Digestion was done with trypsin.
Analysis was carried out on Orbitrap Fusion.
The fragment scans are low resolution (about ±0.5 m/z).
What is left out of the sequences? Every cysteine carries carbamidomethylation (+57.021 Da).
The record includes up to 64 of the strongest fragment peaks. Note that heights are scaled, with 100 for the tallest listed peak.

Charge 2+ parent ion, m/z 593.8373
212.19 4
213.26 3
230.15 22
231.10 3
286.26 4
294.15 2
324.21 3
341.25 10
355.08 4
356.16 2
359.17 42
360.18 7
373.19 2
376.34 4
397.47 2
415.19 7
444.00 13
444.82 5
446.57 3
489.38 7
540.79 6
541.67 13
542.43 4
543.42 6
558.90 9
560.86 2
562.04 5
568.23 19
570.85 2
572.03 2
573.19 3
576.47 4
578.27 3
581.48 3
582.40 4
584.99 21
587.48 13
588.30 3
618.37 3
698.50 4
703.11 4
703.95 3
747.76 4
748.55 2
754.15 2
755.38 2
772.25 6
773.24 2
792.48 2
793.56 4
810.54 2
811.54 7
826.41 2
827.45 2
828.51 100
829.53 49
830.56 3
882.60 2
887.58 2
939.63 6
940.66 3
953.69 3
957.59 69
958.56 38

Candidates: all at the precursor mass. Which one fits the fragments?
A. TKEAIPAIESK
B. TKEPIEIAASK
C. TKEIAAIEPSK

The answer is B, TKEPIEIAASK. b and y ions matched to peaks: 8 for A, 13 for B and 8 for C.

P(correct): 0.99
Assigned peaks:
212.19: b2-H2O
230.15: b2
341.25: b3-H2O
359.17: b3
360.18: b3 isotope
376.34: y4
489.38: y5
584.99: precursor-H2O++
618.37: y6
698.50: b6
793.56: b7-H2O
810.54: y8-H2O
828.51: y8
829.53: y8 isotope
882.60: b8
939.63: y9-H2O
940.66: y9-H2O isotope
953.69: b9
957.59: y9
958.56: y9 isotope